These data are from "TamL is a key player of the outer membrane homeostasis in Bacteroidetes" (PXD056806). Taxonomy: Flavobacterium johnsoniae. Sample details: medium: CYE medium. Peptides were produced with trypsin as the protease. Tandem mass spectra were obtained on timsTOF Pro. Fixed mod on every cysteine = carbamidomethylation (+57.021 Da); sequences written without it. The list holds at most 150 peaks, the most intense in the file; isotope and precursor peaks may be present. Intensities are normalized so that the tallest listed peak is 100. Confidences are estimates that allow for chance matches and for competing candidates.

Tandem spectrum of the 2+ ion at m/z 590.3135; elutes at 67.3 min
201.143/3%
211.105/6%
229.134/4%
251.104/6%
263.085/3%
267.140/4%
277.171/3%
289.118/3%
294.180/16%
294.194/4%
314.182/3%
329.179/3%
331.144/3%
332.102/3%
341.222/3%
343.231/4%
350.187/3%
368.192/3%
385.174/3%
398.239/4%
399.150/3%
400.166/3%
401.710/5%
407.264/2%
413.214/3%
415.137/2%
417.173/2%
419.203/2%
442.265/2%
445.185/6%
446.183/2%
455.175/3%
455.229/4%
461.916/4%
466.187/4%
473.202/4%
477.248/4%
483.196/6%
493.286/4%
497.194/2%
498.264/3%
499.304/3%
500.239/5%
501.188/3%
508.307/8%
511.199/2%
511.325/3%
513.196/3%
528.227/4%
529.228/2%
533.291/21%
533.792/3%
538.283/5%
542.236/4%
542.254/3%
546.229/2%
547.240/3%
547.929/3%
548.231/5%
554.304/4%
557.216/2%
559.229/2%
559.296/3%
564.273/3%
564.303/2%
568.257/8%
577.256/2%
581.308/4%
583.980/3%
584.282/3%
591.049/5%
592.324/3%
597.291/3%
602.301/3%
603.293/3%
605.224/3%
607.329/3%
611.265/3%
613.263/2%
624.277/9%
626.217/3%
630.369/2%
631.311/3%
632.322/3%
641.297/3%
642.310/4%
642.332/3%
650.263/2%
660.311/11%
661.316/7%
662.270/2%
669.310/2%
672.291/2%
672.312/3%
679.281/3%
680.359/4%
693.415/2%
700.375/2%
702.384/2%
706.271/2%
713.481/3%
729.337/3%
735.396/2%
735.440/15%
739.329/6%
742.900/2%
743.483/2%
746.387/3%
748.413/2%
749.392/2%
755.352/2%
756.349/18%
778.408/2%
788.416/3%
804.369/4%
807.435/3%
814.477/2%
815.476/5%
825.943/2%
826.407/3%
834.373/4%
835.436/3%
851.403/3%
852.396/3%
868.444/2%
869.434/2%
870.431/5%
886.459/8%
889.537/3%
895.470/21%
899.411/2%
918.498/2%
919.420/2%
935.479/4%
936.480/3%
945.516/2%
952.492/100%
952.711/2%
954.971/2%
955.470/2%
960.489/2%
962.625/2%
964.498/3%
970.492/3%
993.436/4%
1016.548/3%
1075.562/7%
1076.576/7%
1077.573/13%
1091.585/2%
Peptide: NIGCNLTIKF (confident, 99%)
Mods: only the fixed ones | Mass error: +0.6 ppm
Identified fragments: y(2) +KF = 294.180 | y(3) +I = 407.264 | y(4) +T = 508.307 | y(6) +NL = 735.440 | y(7) +C = 895.470 | y(8) +G = 952.492 | y(9)++ +I = 533.291 | b(4) = 445.185 | b(5) +N = 559.229 | b(6) +L = 672.312 | b(2)-NH3 = 211.105 | b(7)-H2O = 755.352 | prec-H2O++ = 581.308 | int NLT = 329.179 | int IGC = 331.144 | int GCN = 332.102 | int TIK = 343.231 | int NLTI = 442.265 | y(9)++ iso1 = 533.792